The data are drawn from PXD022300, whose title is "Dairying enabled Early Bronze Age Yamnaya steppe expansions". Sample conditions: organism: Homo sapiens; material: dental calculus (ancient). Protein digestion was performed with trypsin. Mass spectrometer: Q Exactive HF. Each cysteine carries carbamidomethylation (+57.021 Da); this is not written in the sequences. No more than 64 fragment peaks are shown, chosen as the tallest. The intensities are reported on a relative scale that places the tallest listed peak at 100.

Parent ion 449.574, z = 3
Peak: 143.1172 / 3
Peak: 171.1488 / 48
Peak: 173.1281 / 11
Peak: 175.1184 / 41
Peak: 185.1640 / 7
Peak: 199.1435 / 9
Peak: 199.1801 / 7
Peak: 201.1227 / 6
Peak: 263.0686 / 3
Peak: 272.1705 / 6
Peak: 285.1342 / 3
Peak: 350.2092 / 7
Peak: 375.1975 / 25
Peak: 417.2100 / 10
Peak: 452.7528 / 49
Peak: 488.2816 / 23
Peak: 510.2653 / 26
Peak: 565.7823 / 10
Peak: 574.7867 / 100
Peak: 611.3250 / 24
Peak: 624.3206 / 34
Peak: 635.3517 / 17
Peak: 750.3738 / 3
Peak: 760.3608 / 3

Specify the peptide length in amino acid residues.
11 residues long.

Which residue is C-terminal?
That is arginine (R).

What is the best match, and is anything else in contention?
VVEDYIPRAQ(+0.98)R
Certainty: 0.98

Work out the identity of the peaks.
a2: 171.15
y1: 175.12
b2: 199.14
y3: 375.20
y7 2+: 452.75
y8 2+: 510.27
y9-H2O 2+: 565.78
y9 2+: 574.79
y5-NH3: 611.33
y10 2+: 624.32

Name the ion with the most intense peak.
That peak, m/z 574.7867, is y9 2+: the last 9 residues (EDYIPRAQR), charge 2+.

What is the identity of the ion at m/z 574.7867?
The ion at m/z 574.7867 is y9 2+, corresponding to the last 9 residues (EDYIPRAQR), charge 2+.

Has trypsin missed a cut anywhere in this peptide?
Uncut after R8; total 1.